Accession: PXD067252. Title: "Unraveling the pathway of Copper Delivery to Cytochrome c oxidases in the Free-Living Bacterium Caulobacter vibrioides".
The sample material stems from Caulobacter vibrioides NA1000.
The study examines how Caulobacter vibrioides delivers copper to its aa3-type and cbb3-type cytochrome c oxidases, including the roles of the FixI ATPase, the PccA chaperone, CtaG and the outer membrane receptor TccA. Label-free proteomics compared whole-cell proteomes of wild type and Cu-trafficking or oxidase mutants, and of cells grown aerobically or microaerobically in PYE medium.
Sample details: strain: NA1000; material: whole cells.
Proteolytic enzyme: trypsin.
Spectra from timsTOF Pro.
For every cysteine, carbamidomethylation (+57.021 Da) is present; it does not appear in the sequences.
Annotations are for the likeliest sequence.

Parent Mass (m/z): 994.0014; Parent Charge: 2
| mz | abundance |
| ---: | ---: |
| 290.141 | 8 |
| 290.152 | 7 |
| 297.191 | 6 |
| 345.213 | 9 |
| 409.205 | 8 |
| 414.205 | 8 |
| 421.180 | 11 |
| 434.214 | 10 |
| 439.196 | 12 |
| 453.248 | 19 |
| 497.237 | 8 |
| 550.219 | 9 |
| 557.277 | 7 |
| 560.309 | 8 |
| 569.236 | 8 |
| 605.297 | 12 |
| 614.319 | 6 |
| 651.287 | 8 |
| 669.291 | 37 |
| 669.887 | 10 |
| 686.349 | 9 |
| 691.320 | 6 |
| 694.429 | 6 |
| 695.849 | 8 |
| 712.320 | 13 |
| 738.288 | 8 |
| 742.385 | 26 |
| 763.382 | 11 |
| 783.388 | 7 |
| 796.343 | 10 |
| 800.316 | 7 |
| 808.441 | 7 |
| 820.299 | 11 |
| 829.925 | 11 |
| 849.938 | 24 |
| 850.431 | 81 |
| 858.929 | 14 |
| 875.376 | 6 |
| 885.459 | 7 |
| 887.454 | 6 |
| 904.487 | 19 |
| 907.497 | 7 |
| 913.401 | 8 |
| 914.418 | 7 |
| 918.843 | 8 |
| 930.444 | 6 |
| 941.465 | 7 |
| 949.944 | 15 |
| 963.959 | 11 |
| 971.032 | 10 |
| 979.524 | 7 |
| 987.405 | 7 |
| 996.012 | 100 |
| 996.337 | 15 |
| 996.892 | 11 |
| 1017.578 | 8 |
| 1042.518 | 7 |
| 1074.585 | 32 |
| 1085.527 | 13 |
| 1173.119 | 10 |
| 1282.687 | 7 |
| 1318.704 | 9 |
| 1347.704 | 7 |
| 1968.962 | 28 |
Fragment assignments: 904.487 [y8], 1017.578 [y9 +L], 1074.585 [y10 +G], 1318.704 [y12 +MI], 439.196 [b4], 669.291 [b6 +ET], 800.316 [b7 +M], 913.401 [b8 +I], 887.454 [y8-NH3], 421.180 [b4-H2O], 550.219 [b5-H2O]
Leading candidate: DVSHETMIGLPLSVGEFR
Confidence in the match: probable, 90%
Competing matches: nothing close
Modified residues: none | Molecular formula: C87H139N23O28S | Calculated monoisotopic mass: 1985.9881 Da | Precursor mass error: +0.1 ppm | Bonds covered: 6 of 17 | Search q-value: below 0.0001 | Protein match: DUF2491 domain-containing protein (CCNA_02449, A0A0H3C9T3) | Organism: Caulobacter vibrioides | Precursor neutral mass: 1985.988 Da